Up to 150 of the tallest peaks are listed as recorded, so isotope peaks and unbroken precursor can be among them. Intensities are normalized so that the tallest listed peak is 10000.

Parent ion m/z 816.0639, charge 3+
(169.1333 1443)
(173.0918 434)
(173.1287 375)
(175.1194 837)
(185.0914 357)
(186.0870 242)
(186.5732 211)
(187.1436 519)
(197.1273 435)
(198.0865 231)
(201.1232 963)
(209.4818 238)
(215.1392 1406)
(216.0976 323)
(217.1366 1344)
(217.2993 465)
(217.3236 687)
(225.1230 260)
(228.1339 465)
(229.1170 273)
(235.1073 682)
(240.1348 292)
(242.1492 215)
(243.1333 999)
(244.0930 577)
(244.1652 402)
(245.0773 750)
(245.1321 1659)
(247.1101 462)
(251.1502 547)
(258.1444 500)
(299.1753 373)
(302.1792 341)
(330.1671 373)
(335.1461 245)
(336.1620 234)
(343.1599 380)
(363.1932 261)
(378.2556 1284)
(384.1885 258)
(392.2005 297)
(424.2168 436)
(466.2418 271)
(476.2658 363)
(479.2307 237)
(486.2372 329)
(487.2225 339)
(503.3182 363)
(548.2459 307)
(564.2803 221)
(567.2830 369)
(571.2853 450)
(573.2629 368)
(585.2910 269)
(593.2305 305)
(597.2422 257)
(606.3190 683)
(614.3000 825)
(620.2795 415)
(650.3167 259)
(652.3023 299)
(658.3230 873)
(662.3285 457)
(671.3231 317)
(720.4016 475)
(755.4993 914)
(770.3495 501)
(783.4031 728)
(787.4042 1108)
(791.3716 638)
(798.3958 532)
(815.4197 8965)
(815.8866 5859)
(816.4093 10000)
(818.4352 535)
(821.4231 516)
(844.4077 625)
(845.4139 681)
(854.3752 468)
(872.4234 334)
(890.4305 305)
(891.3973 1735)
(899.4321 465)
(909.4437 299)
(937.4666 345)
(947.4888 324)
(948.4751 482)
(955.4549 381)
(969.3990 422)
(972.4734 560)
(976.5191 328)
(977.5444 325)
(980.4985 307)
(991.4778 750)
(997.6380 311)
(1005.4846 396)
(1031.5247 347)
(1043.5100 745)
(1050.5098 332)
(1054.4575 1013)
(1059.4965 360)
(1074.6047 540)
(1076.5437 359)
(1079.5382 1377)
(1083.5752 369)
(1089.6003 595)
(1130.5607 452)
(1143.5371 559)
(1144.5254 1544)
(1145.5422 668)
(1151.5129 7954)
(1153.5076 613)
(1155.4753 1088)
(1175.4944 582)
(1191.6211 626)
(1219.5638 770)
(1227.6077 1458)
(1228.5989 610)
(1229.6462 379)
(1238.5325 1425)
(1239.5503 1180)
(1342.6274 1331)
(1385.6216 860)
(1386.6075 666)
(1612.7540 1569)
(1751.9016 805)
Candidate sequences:
  N[Deamidated]YKPETGVTIDPSAQSVSFYNK 90%
Chemical formula: C109H164N26O38; Precursor mass error: -0.0 ppm; Explained intensity: 12%; Bonds covered: 13 of 21; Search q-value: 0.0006; Species: Danio rerio; Residues the ladder does not order: N1-G7, Y20-K22
Fragment ions: y3 = 424.22, b4-H2O = 486.24, b4-NH3 = 487.22, y4 = 571.29, y11++ = 614.30, b12-NH3++ = 650.32, y5 = 658.32, b7 = 791.37, y7 = 844.41, b16++ = 845.41, b8-H2O = 872.42, b8 = 890.43, y8-NH3 = 955.45, y8 = 972.47, b9 = 991.48, y9 = 1043.51, y10 = 1130.56, b11 = 1219.56, y11 = 1227.61, y12 = 1342.63

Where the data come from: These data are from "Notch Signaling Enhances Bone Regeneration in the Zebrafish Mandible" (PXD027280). Organism(s): Danio rerio. Recorded for this sample: material: regenerating mandible tissue. The peptides come from proteins digested with trypsin. Mass spectrometer: Q Exactive HF. These are deconvoluted peaks, so an ion of higher charge, the precursor included, can appear at its 1+ m/z.